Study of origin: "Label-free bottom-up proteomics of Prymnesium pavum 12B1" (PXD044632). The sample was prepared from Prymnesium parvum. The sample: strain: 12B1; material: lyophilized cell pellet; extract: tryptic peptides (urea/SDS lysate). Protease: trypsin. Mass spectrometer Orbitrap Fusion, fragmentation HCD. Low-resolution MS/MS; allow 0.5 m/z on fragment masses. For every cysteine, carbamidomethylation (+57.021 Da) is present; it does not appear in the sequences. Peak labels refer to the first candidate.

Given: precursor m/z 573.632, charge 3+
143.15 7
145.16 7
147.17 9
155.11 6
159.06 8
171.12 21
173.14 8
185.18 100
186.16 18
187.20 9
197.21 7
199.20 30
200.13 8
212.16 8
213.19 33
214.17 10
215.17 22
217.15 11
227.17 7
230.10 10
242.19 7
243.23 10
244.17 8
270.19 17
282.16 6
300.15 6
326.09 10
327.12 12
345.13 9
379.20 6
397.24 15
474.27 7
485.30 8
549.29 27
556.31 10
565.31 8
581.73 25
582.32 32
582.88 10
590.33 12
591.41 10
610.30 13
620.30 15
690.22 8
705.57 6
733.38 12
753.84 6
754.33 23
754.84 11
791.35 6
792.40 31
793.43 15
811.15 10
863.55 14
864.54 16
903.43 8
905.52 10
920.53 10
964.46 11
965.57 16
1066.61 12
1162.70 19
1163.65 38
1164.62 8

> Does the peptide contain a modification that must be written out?
No.

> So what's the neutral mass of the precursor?
Multiplying (m/z − 1.00728) by 3 gives a neutral mass of 1717.874 Da.

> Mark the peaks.
y1 +K 147.17
y5 590.33
y6 +D 705.57
y7 +S 792.40
y8 +A 863.55
y9 +T 964.46
y11 +PT 1162.70
y11(2+) 581.73
y13(2+) +TD 690.22
y15(2+) +GA 754.33
b2 +VL 213.19
b3 +G 270.19
b12(2+) 565.31
y4-H2O 485.30
b12-H2O(2+) 556.31
a2 185.18
a3 242.19
y7 isotope 793.43

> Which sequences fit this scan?
VLGATDPTTASDSSLRK
Match confidence: 0.99
Runners-up: nothing close

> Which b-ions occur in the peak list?
b2, b3 and b12.

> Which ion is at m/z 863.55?
You are looking at y8 at m/z 863.55, which corresponds to the last 8 residues (ASDSSLRK), charge 1+.

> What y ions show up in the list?
y1, y5, y6, y7, y8, y9, y11, y13 and y15.

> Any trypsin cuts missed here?
Yes, 1; the enzyme did not cut after R16.